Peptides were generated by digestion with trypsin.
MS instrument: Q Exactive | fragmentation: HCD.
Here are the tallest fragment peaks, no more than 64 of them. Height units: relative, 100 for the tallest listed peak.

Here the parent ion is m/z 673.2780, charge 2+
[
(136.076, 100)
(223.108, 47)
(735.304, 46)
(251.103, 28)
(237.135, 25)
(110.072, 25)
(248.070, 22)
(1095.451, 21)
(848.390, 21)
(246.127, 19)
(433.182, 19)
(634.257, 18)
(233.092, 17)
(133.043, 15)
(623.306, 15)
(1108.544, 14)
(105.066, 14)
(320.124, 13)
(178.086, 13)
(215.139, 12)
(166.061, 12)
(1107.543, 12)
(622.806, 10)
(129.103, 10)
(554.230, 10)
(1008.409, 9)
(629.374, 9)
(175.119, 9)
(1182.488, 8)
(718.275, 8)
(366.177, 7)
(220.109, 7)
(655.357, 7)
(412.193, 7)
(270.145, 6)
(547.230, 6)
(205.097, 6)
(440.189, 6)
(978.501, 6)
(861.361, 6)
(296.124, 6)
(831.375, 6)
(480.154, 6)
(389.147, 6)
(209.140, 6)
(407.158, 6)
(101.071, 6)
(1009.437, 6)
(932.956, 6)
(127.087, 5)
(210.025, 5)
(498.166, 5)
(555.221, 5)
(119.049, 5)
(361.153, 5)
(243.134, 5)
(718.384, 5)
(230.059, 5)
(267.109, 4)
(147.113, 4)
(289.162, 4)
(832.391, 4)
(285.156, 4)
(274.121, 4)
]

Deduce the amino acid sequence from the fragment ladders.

The precursor ion at m/z 673.2780 carries charge 2+, so its neutral mass is 1344.541 Da.

The y series is read from the C-terminus and starts from water plus a proton (19.018):
y2 296.124: +277.106 = a gap that may be N + Y (this step gives no order)
y3 433.182: +137.058 = H
y4 547.230: +114.048 = N
y5 634.257: +87.027 = S
y6 735.304: +101.047 = T
y7 848.390: +113.086 = L/I
y9 1095.451: +247.061 = a gap that may be C(+57.02) + S (this step gives no order)
y10 1182.488: +87.037 = S
Spacing between the final y ion and MH+: 163.06 = Y

b series, reading in from the N-terminus, initial value a proton (1.007):
b2 251.103: +250.096 = a gap that may be S + Y (this step gives no order)
b4 498.166: +247.063 = a gap that may be C(+57.02) + S (this step gives no order)

Together the steps give YS[247.063 Da]LTSNH[277.106 Da], with each open stretch written as its mass. L = Leu or Ile.

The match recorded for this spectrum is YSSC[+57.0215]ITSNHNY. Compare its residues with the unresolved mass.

247.063: SC[+57.0215], 247.063 by calculation
277.106: NY, 277.106 by calculation
The peptide's calculated mass is 1344.540 Da.

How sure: very strong
Fragment annotation:
110.072,H immonium
133.043,C(cam) immonium
136.076,Y immonium
215.139,internal-IT
223.108,a2
230.059,internal-SC[+57.0215]-H2O
233.092,b2-H2O
246.127,internal-C[+57.0215]I-CO
248.070,internal-SC[+57.0215]
251.103,b2
274.121,internal-C[+57.0215]I
296.124,y2
320.124,b3-H2O
361.153,internal-SC[+57.0215]I
433.182,y3
440.189,internal-TSNH
480.154,b4-H2O
498.166,b4
547.230,y4
634.257,y5
718.275,y6-NH3
735.304,y6
848.390,y7
1095.451,y9
1182.488,y10